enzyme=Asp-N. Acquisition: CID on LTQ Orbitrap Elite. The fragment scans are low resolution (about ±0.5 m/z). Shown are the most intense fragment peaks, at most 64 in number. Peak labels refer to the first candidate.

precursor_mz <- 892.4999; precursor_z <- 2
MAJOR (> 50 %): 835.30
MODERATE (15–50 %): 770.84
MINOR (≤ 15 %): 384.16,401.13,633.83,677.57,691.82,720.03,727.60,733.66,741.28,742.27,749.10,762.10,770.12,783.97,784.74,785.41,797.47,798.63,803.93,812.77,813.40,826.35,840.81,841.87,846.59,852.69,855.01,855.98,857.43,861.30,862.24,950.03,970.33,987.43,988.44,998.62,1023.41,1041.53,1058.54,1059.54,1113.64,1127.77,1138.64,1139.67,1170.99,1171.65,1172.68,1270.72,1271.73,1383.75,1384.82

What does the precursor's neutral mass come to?
With 1.00728 as the proton mass, (m/z − 1.00728) × 2 = 1782.985 Da.

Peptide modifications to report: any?
No.

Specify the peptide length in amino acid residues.
16 residues long.

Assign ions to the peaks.
770.84: y14(2+)
797.47: b7
798.63: b14(2+)
826.35: y15-H2O(2+) or y15-NH3(2+)
835.30: y15(2+)
1058.54: y10
1059.54: y10 13C
1171.65: y11
1172.68: y11 13C
1270.72: y12
1383.75: y13
1384.82: y13 13C

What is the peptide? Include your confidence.
DERIVIATTRPETLLG - firm

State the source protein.
Valine--tRNA ligase (vas2, O75005), residues 321 to 336.

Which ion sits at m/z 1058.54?
The annotation at m/z 1058.54 is y10, which stands for the last 10 residues (ATTRPETLLG), charge 1+.

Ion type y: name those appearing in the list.
y10, y11, y12, y13, y14 and y15.